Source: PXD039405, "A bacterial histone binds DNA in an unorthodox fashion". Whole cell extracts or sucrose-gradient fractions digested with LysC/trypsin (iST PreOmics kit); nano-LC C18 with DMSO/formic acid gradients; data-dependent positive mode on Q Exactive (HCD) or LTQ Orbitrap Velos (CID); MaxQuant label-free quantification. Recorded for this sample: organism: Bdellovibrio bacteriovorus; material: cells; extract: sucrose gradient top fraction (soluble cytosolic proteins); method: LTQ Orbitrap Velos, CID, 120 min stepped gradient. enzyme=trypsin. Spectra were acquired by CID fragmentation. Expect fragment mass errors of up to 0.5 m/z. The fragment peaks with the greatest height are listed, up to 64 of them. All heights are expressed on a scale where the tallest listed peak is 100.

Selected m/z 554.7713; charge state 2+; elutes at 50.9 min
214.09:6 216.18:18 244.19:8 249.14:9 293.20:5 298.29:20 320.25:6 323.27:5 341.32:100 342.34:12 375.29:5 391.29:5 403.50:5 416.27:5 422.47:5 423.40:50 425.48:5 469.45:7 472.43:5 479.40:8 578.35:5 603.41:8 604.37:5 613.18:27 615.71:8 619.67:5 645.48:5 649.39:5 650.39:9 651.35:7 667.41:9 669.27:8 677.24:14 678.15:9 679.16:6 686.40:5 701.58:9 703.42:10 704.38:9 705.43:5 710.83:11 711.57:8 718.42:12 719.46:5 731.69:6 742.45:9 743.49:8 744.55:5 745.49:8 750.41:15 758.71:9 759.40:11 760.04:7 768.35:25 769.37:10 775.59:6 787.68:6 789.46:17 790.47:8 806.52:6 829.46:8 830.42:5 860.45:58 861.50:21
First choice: TM(ox)AADYVPPK
Est. probability: 99%
Alternative assignments: -
Calculated monoisotopic mass: 1107.5270 Da
Source protein: Fused isobutyryl-CoA mutase (icmF, A0A162G9V9)
Location: 994-1003
Precursor neutral mass: 1107.528 Da
Order not shown by the fragments: T1-M2, P9-K10
Peaks accounted for:
y2 244.19
b2 249.14
b3 320.25
y3-H2O 323.27
y3 341.32
b4 391.29
y5 603.41
b6 669.27
y6 718.42
y6 13C 719.46
b7-H2O 750.41
b7 768.35
b7 13C 769.37
y7 789.46
y7 13C 790.47
y8 860.45
y8 13C 861.50